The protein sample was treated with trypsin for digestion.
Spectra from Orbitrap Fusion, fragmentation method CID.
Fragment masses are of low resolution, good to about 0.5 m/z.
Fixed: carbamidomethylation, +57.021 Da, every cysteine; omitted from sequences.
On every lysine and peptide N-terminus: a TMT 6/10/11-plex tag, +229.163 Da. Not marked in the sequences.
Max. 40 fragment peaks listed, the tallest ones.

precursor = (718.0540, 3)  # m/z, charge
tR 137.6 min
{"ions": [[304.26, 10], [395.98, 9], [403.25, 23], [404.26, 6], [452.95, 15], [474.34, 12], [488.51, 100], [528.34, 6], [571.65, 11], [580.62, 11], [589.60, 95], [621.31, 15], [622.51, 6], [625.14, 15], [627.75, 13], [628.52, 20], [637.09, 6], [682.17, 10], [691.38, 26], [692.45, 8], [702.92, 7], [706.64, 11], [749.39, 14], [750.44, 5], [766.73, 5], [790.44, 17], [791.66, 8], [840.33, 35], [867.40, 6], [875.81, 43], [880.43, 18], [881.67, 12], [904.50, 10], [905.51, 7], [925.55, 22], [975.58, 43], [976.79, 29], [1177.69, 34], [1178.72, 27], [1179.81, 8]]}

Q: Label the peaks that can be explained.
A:
- y2+, 304.26
- b5++, 395.98
- y3+, 403.25
- y3+ iso1, 404.26
- b6++, 452.95
- y4+, 474.34
- b7++ or y8-H2O++, 488.51
- b3+, 528.34
- b9++ or y10-H2O++, 580.62
- y10++, 589.60
- y5+, 621.31
- y5+ iso1, 622.51
- y11++, 625.14
- b10++, 637.09
- y12++, 682.17
- b4+, 691.38
- b4+ iso1, 692.45
- y6+, 749.39
- y6+ iso1, 750.44
- b12++, 766.73
- b5+, 790.44
- b13++, 840.33
- b14++, 875.81
- y7+, 880.43
- b6+, 904.50
- b6+ iso1, 905.51
- b7+, 975.58
- y10+, 1177.69
- y10+ iso1, 1178.72

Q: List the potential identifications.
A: QLGYVNAPSLMQFAVER
Estimated probability: 99%

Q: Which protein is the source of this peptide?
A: Aspartate aminotransferase (PAPYR_10342, A0ABQ8U9X9), residues 280 to 296.

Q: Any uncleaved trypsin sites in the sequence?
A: The peptide contains none.